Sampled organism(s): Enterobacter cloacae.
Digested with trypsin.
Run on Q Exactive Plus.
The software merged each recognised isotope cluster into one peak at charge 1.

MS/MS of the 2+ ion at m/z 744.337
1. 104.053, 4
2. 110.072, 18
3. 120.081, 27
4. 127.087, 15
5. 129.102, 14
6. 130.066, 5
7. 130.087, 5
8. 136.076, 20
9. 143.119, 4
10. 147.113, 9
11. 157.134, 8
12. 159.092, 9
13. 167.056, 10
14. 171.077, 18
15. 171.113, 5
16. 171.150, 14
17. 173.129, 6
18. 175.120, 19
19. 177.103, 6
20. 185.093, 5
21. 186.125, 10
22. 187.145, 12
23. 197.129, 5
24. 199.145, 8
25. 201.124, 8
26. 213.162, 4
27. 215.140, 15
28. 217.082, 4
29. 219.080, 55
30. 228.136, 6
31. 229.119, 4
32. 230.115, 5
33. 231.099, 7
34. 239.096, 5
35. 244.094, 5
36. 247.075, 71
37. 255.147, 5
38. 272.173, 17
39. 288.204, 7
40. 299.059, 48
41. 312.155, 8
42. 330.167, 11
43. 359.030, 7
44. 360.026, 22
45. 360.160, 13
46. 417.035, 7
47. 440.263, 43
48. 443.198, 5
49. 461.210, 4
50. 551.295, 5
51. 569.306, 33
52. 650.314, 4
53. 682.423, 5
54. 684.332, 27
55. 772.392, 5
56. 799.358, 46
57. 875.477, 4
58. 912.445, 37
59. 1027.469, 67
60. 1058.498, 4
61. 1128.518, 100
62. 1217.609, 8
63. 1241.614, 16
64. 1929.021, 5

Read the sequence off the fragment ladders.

The precursor ion (m/z 744.337, charge 2+) has a neutral mass of 1486.659 Da.

Beginning at water plus a proton (19.018), read the y ions from the C-terminus:
y1 175.120: +156.102 = R
y2 272.173: +97.053 = P
y4 440.263: +168.090 = possibly A + P (order not shown)
y5 569.306: +129.043 = E
y6 684.332: +115.026 = D
y7 799.358: +115.026 = D
y8 912.445: +113.087 = L/I
y9 1027.469: +115.024 = D
y10 1128.518: +101.049 = T
y11 1241.614: +113.096 = L/I
Step from the last y ion to MH+: 246.05 = possibly D + M (order not shown)

b ladder, starting at 1.007 for a proton, read from the N-terminus:
b2 247.075: +246.068 = possibly D + M (order not shown)
b3 360.160: +113.085 = L/I
b4 461.210: +101.050 = T

These steps get as far as <gap 246.068>LTDLDDE<gap 168.090>PR, leaving the gaps open. Read L as L or I.

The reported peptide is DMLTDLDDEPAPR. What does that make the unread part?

246.068: DM, 246.067 by calculation
168.090: PA, 168.090 by calculation
Peptide mass: 1486.661 Da (calculated).

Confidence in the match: 0.99
Fragment ions: 1128.518: y10, 247.075: b2, 1027.469: y9, 219.080: a2, 799.358: y7, 440.263: y4, 912.445: y8, 569.306: y5, 684.332: y6, 175.120: y1, 272.173: y2, 1241.614: y11, 215.140: internal LT, 360.160: b3, 187.145: internal LT-CO, 330.167: internal LTD, 312.155: internal LTD-H2O, 201.124: internal DL-CO, 551.295: y5-H2O, 443.198: b4-H2O, 255.147: y2-NH3, 197.129: internal LT-H2O, 217.082: internal TD, 461.210: b4, 104.053: Imm-M, 229.119: internal DL